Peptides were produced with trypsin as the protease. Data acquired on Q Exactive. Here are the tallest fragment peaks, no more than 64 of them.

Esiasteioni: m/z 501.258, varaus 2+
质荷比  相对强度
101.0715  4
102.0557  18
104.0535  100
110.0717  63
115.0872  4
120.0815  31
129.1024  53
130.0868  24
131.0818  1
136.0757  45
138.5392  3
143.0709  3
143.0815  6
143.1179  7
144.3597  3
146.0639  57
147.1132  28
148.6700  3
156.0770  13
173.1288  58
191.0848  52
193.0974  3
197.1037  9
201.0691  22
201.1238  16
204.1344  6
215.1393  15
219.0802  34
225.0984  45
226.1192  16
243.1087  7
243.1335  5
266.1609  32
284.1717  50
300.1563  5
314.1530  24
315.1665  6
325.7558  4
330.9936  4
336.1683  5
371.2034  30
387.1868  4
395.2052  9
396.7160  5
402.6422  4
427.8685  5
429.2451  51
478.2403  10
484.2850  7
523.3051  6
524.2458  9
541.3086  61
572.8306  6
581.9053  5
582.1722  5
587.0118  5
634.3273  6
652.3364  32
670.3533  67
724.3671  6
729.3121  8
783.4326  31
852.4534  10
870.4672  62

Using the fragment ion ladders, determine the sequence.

The precursor has m/z 501.258 and charge 2+, which gives a neutral mass of 1000.501 Da.

y series read C-terminus first; origin at water plus a proton (19.018):
y1 147.1132: +128.0954 = K
y2 284.1717: +137.0585 = H
y3 371.2034: +87.0317 = S
y4 484.2850: +113.0816 = L/I
y5 541.3086: +57.0236 = G
y6 670.3533: +129.0447 = E
y7 783.4326: +113.0793 = L/I
y8 870.4672: +87.0346 = S
Going from the last y ion to the whole peptide (MH+): 131.04 = M

MSLEGLSHK matches; calculated mass 1000.501 Da. Caveat: nothing in these steps tells L from I.

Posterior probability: 99%
What each peak is:
102.0557  imm E
104.0535  imm M
110.0717  imm H
129.1024  y1-H2O
130.0868  y1-NH3
147.1132  y1
173.1288  int. SL-CO
191.0848  a2
197.1037  int. SH-CO
201.0691  b2-H2O
201.1238  int. SL
215.1393  int. LE-CO
219.0802  b2
225.0984  int. SH
243.1335  int. LE
266.1609  y2-H2O
284.1717  y2
300.1563  int. LEG
314.1530  b3-H2O
371.2034  y3
387.1868  int. SLEG
395.2052  int. GLSH
484.2850  y4
523.3051  y5-H2O
541.3086  y5
652.3364  y6-H2O
670.3533  y6
783.4326  y7
852.4534  y8-H2O
870.4672  y8